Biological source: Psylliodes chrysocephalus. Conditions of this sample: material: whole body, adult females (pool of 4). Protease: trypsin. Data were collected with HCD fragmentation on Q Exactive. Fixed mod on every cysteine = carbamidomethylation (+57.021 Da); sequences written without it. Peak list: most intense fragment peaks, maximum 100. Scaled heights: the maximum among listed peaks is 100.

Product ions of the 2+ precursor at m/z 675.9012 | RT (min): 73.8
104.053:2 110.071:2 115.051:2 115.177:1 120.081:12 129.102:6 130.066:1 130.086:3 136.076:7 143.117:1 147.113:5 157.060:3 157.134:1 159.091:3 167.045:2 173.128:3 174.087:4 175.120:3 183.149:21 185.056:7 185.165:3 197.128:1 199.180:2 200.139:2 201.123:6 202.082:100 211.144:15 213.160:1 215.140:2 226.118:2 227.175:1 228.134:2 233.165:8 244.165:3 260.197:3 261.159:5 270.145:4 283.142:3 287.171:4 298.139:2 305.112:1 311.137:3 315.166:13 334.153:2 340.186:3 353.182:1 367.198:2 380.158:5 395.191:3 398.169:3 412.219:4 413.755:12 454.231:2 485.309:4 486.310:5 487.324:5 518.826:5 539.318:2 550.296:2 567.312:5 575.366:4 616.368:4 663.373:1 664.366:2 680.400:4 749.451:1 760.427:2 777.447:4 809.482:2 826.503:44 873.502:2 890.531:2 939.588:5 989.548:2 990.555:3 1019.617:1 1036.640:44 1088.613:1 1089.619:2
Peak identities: 147.113 = y_1 +K; 260.197 = y_2 +L; 487.324 = y_4 +NL; 616.368 = y_5 +E; 826.503 = y_7 +PL; 413.755 = y_7++; 939.588 = y_8 +L; 1036.640 = y_9 +P; 518.826 = y_9++; 575.366 = y_10++ +L; 202.082 = b_2 +SN; 315.166 = b_3 +L; 412.219 = b_4 +P; 129.102 = y_1-H2O; 130.086 = y_1-NH3; 809.482 = y_7-NH3; 1019.617 = y_9-NH3; 185.056 = b_2-NH3; 298.139 = b_3-NH3; 395.191 = b_4-NH3; 174.087 = a_2; 287.171 = a_3; 183.149 = internal LP-CO; 199.180 = internal LL-CO; 200.139 = internal NL-CO; 211.144 = internal LP; 227.175 = internal LL; 228.134 = internal NL; 340.186 = internal PLE; 454.231 = internal PLEN; 567.312 = internal PLENL; 664.366 = internal PLPLEN; 680.400 = internal PLENLL
What it could be: {"SNLPLPLENLLK": "firm, 99%"}
Modifications: none
Chemical formula: C62H107N15O18
Calculated monoisotopic mass: 1349.7919 Da
Mass error: -3.0 ppm
Explained intensity: 72%
Protein match: Mitochondrial import inner membrane translocase subunit TIM50 (PSYICH_LOCUS4336, A0A9P0GBG5)
Protein positions: 54-65
Species: Psylliodes chrysocephalus
Measured neutral mass: 1349.788 Da
Stretches of unproven order: S1-N2, P6-L7, N9-L10